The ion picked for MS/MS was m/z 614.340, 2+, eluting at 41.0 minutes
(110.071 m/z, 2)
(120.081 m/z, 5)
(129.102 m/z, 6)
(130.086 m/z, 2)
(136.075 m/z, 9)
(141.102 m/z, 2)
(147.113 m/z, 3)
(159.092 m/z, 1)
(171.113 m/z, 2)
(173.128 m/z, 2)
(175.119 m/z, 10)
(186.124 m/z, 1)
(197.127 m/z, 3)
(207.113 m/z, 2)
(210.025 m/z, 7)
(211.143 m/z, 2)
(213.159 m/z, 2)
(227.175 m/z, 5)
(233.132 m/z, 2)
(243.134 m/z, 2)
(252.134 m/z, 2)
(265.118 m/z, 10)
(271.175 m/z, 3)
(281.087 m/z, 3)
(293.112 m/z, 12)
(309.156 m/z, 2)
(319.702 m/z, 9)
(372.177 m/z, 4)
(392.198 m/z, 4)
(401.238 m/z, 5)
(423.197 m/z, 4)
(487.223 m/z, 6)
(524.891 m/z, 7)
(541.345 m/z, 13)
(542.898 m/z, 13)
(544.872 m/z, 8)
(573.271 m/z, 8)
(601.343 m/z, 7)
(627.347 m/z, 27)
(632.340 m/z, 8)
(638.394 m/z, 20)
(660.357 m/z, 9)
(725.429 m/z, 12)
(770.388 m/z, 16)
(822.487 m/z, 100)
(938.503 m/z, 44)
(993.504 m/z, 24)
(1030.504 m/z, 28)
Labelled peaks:
136.075	imm Y
171.113	int VA
175.119	y1
197.127	int PV
211.143	int LP
243.134	int EL
265.118	a2
271.175	y5++
293.112	b2
319.702	y6++
541.345	y5
638.394	y6
725.429	y7
822.487	y8
Plausible peptides:
1. YELPSPPVAVR (99%)
Modifications: none
Chemical formula: C57H90N14O16
Theoretical neutral mass: 1226.6659 Da
Explained intensity: 43%
Species: Chlamydomonas reinhardtii
Stretches of unproven order: Y1-E2, P7-V10

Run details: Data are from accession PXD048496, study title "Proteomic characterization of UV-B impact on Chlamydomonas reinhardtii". The sample analysed here came from Chlamydomonas reinhardtii. Recorded for this sample: material: cells, membrane-enriched pellet; treatment: UV-B; time: 16 h; medium: High Salt Medium. Peptides were produced with trypsin as the protease. These spectra were measured on Q Exactive HF.